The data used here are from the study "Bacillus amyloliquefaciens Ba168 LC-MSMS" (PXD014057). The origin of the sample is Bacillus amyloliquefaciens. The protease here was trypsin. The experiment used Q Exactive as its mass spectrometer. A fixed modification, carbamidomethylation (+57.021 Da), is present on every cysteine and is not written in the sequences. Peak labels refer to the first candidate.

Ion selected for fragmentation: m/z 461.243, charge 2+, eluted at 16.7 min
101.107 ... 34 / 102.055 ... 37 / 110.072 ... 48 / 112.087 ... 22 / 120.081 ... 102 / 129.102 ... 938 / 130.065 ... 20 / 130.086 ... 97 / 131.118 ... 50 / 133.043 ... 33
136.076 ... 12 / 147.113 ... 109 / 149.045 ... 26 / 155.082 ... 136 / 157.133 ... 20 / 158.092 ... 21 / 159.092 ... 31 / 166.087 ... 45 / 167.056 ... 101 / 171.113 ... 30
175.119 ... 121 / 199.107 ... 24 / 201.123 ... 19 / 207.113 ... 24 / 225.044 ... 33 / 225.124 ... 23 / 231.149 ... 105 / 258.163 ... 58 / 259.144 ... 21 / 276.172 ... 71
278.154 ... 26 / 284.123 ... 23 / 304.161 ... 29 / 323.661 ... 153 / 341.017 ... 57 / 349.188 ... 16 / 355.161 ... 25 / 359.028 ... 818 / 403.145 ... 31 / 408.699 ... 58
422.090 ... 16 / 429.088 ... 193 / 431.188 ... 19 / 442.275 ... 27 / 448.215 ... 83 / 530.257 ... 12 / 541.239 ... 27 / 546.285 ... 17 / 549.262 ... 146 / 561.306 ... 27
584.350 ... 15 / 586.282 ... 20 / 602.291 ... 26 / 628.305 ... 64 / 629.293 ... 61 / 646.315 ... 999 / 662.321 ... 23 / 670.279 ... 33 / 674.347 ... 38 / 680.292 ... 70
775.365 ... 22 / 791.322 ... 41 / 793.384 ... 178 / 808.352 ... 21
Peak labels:
y1+ 175.119
y2+ 304.161
y4+ 448.215
y5+ 549.262
y6+ 646.315
y6++ 323.661
y7+ 793.384
b2+ 276.172
b5+ 561.306
y1-NH3+ 158.092
y4-NH3+ 431.188
y6-H2O+ 628.305
y6-NH3+ 629.293
b2-H2O+ 258.163
b2-NH3+ 259.144
a1+ 101.107
Imm-E 102.055
Imm-R-NH3 112.087
Imm-F 120.081
Likeliest peptide: KFPTSGER [confident, 99%]
Chemical formula: C40H64N12O13
Calculated mass: 920.4716 Da
Intensity explained: 39%
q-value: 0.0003
Source protein: Phosphoribosylformylglycinamidine synthase subunit PurL (purL, A0AAP7N4W6)
Residues: 66-73
Taxon: Bacillus amyloliquefaciens